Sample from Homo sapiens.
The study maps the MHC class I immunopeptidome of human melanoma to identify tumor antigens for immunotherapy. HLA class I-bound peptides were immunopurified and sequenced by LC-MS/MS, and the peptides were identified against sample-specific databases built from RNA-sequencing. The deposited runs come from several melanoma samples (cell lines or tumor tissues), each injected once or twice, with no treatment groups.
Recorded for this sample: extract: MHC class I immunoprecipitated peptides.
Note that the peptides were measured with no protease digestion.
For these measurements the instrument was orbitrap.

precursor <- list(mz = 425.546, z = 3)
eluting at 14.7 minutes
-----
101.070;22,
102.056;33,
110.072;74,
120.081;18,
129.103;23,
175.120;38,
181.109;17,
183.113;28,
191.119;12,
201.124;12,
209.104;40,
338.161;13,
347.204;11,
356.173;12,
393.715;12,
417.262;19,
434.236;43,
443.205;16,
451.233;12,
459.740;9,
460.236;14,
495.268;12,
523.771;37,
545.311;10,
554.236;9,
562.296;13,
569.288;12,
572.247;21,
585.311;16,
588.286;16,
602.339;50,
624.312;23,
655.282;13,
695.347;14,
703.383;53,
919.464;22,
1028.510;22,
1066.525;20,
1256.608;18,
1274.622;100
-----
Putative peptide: HAFSETGQNKR, probability 99%
PTMs: none
Elemental formula: C53H83N19O18
Share of listed intensity explained: 68%
Precursor neutral mass: 1273.616 Da
Fragment annotation:
-----
101.070;22 <imm Q>,
102.056;33 <imm E>,
110.072;74 <imm H>,
120.081;18 <imm F>,
129.103;23 <unassigned>,
175.120;38 <y1>,
181.109;17 <a2>,
183.113;28 <unassigned>,
191.119;12 <unassigned>,
201.124;12 <unassigned>,
209.104;40 <b2>,
338.161;13 <b3-H2O>,
347.204;11 <unassigned>,
356.173;12 <b3>,
393.715;12 <unassigned>,
417.262;19 <y3>,
434.236;43 <unassigned>,
443.205;16 <b4>,
451.233;12 <y8-H2O++>,
459.740;9 <unassigned>,
460.236;14 <y8++>,
495.268;12 <unassigned>,
523.771;37 <unassigned>,
545.311;10 <y4>,
554.236;9 <b5-H2O>,
562.296;13 <unassigned>,
569.288;12 <y10++>,
572.247;21 <b5>,
585.311;16 <y5-NH3>,
588.286;16 <unassigned>,
602.339;50 <y5>,
624.312;23 <unassigned>,
655.282;13 <b6-H2O>,
695.347;14 <unassigned>,
703.383;53 <y6>,
919.464;22 <y8>,
1028.510;22 <unassigned>,
1066.525;20 <y9>,
1256.608;18 <unassigned>,
1274.622;100 <parent>
-----